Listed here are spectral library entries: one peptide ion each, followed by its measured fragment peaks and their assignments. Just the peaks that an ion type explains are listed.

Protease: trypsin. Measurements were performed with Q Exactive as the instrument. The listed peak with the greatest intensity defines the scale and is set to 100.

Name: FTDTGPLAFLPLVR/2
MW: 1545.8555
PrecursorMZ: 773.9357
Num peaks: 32
120.081 71 imm(F)
155.082 4 internal GP
158.093 3 y1-NH3
175.119 26 y1
183.149 25 internal PL-CO
211.143 22 internal PL
213.160 3 internal LV
217.082 17 internal TD
221.128 36 a2
231.113 14 b2-H2O
249.123 25 b2
256.129 4 internal TGP
268.166 4 internal GPL
282.182 10 internal PLA
310.212 9 internal PLV
318.131 5 internal TDT
346.139 16 b3-H2O
364.149 14 b3
429.249 3 internal PLAF
465.198 4 b4
467.293 17 y4-NH3
484.324 67 y4
513.330 9 y9(2+)
522.216 3 b5
597.407 42 y5
744.477 100 y6
815.513 86 y7
928.591 21 y8
1025.652 100 y9
1082.671 77 y10
1183.714 29 y11
1298.750 27 y12
Estimated confidence: 99%

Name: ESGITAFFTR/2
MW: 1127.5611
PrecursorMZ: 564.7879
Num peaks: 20
84.045 18 imm(E-H2O)
86.097 100 imm(L/I)
102.055 5 a1
120.081 27 imm(F)
143.118 18 internal GI-CO
158.092 3 y1-NH3
171.113 4 internal GI
175.119 27 y1
189.086 5 a2
191.117 6 internal AF-CO
199.071 6 b2-H2O
217.081 4 b2
219.112 4 internal AF
274.102 5 b3
276.167 3 y2
423.233 8 y3
570.302 15 y4
641.339 16 y5
742.387 34 y6
912.484 5 y8
Estimated confidence: 99%